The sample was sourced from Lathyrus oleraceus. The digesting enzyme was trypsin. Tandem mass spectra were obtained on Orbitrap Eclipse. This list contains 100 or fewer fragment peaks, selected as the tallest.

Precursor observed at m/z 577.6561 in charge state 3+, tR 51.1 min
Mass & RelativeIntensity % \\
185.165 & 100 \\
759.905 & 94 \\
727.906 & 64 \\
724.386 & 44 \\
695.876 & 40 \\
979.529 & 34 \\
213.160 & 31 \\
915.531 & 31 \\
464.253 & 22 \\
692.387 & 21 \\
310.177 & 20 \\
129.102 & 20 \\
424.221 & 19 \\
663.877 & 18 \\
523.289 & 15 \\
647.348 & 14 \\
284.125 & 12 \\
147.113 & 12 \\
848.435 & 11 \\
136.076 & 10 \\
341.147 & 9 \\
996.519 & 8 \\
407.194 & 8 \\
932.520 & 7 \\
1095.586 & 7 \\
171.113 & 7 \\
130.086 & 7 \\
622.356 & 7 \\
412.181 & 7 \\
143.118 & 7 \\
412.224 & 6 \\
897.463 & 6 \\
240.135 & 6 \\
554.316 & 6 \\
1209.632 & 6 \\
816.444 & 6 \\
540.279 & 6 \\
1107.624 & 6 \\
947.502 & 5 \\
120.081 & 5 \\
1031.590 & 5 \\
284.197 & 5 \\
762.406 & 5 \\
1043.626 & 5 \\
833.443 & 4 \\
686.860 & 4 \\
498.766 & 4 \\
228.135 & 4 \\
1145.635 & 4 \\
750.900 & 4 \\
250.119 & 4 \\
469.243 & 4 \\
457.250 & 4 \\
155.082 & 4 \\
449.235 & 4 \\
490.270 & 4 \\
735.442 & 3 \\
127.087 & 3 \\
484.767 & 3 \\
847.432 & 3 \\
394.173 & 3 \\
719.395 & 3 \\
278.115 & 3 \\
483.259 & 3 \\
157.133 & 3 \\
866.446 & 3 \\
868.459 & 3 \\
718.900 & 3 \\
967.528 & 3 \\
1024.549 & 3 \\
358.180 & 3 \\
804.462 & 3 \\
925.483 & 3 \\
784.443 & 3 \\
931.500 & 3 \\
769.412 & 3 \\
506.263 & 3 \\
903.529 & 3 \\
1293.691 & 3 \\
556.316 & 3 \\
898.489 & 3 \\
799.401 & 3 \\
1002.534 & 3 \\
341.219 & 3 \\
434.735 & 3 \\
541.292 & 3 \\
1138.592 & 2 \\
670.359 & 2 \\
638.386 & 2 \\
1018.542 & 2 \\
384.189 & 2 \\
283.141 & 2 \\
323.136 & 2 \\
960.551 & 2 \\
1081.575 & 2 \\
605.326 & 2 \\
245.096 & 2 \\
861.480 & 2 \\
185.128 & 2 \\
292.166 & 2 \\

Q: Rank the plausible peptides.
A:
- VIAGPGEKPM[+15.9949]IVVNYK	0.99

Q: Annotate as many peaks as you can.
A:
mz,ion
147.113,y1
310.177,y2
424.221,y3
523.289,y4
622.356,y5
735.442,y6
979.529,y8
490.270,y8^2
1107.624,y9
554.316,y9^2
1293.691,y11
647.348,y11^2
695.876,y12^2
724.386,y13^2
483.259,y13^3
759.905,y14^2
816.444,y15^2
213.160,b2
284.197,b3
341.219,b4
996.519,b10
498.766,b10^2
129.102,y1-H2O
130.086,y1-NH3
292.166,y2-H2O
407.194,y3-NH3
506.263,y4-NH3
605.326,y5-NH3
915.531,y8-CH4SO
1043.626,y9-CH4SO
663.877,y12-CH4SO^2
692.387,y13-CH4SO^2
727.906,y14-CH4SO^2
750.900,y14-H2O^2
784.443,y15-CH4SO^2
932.520,b10-CH4SO
185.165,a2
127.087,internal GP-CO
155.082,internal GP
157.133,internal IA-CO
185.128,internal IA
245.096,internal PM[+15.9949]
250.119,internal NY-CO
278.115,internal NY
283.141,internal AGPG
284.125,internal PGE
341.147,internal GPGE
358.180,internal PM[+15.9949]I
457.250,internal PM[+15.9949]IV
556.316,internal PM[+15.9949]IVV
670.359,internal PM[+15.9949]IVVN
136.076,imm Y